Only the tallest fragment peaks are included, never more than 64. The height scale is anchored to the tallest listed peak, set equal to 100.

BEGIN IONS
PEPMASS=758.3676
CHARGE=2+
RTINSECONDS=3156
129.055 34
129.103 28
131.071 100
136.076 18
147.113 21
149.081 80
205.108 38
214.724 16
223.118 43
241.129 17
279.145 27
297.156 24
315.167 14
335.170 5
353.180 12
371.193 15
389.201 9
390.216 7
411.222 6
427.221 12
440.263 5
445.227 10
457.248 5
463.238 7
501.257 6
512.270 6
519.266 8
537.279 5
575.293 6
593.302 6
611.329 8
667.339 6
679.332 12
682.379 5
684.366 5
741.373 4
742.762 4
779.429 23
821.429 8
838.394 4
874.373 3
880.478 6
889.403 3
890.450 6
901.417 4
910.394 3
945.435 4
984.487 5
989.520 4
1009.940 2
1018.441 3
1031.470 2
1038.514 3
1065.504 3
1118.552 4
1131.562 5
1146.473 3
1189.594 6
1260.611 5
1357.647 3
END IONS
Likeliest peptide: ASPEFYHNLYFK (confidence 0.90)
Modifications: none; Chemical formula: C74H98N16O19; Calculated monoisotopic mass: 1514.7194 Da; Backbone bonds with an ion: 8 of 11; From protein: Serine-repeat antigen protein 5 (SERA5, Q9TY95); Residues: 844-855; Precursor neutral mass: 1514.721 Da; Order not shown by the fragments: A1-S2, N8-L9, Y10-F11
Matched peaks: 129.10 [y1-H2O] | 136.08 [imm Y] | 147.11 [y1] | 411.22 [y6^2+] | 457.25 [y3] | 667.34 [y5-NH3] | 679.33 [y10^2+] | 684.37 [y5] | 821.43 [y6] | 984.49 [y7] | 1131.56 [y8] | 1260.61 [y9] | 1357.65 [y10]

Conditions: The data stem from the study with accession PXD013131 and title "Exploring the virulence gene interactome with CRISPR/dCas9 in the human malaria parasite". The specimen is from Plasmodium falciparum 3D7. Recorded for this sample: strain: 3D7. Protease: trypsin. Peptides were fragmented with HCD and the spectra were recorded on Q Exactive HF-X.